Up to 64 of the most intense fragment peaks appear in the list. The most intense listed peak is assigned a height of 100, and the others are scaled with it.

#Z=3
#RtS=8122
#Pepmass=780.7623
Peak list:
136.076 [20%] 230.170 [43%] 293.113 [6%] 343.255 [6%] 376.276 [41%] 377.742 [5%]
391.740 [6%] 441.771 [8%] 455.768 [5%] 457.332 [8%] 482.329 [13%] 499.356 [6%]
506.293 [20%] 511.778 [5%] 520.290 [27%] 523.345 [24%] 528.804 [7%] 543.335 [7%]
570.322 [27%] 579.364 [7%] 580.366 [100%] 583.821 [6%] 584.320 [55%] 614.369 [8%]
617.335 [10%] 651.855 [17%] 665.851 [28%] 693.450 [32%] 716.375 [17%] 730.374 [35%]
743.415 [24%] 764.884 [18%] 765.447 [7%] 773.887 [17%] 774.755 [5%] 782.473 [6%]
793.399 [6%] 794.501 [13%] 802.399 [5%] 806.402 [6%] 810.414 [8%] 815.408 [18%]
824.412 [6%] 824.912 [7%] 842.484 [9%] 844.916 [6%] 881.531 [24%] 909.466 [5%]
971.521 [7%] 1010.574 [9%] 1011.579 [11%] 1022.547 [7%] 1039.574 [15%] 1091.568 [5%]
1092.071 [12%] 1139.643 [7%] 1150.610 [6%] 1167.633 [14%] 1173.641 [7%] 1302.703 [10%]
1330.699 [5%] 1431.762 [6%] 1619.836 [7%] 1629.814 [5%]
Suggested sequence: [TMT6plex]-IRPGEQEQYESTIGFK[TMT6plex] [0.90]
Modified residues: a TMT 6/10/11-plex tag on the N-terminus and a TMT 6/10/11-plex tag on K16; Chemical formula: C99[13C]8H168N24[15N]2O32; Calculated monoisotopic mass: 2339.2527 Da; Share of listed intensity explained: 73%; Bond coverage: 13 of 15; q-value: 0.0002; Protein: Protein 4.1 (EPB41, P11171); Residues: 451-466; Species: Homo sapiens; Observed mass: 2339.265 Da; Residues whose order the peaks leave open: P3-E5
Peak labels: [(136.076, "imm Y"), (230.170, "whole tag"), (293.113, "YE internal"), (343.255, "b1"), (376.276, "y1"), (391.740, "b5^2"), (455.768, "b6^2"), (482.329, "b2-NH3"), (499.356, "b2"), (511.778, "b7-NH3^2"), (520.290, "b7^2"), (523.345, "y2"), (580.366, "y3"), (584.320, "b8^2"), (665.851, "b9^2"), (693.450, "y4"), (730.374, "b10^2"), (764.884, "b11-H2O^2"), (765.447, "b5-NH3"), (773.887, "b11^2"), (774.755, "parent-H2O^3"), (782.473, "b5"), (794.501, "y5"), (815.408, "b12-H2O^2"), (824.412, "b12^2"), (824.912, "b12^2 M+1"), (881.531, "y6"), (909.466, "b14^2"), (1010.574, "y7"), (1011.579, "a7"), (1022.547, "b7-NH3"), (1039.574, "b7"), (1139.643, "a8"), (1150.610, "b8-NH3"), (1167.633, "b8"), (1173.641, "y8"), (1302.703, "a9"), (1330.699, "b9"), (1629.814, "b12-H2O")]

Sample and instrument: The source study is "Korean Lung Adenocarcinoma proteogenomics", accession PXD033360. Organism: Homo sapiens. Experimental condition: material: lung tissue; clinical group: never-smoker lung adenocarcinoma without EGFR or ALK alteration; extract: tryptic peptides, high-pH reversed-phase fraction, global proteome; fraction: 17. Digestion of the proteins employed trypsin. Spectra from Q Exactive, fragmentation method HCD.